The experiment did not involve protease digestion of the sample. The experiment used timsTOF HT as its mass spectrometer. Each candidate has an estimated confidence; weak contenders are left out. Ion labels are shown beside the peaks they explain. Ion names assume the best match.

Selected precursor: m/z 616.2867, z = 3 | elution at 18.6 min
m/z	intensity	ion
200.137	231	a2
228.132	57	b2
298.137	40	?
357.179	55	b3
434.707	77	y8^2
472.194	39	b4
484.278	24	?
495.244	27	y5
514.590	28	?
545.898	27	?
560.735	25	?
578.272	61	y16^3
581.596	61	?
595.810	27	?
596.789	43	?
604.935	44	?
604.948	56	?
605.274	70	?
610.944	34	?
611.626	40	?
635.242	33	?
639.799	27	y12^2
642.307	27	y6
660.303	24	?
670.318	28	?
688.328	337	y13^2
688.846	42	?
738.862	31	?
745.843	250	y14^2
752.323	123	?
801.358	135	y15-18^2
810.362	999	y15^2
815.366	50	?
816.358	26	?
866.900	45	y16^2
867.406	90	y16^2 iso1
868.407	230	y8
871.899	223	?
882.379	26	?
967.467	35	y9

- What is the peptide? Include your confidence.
  #1 NIEDPSSHVPEFSSSSK | very strong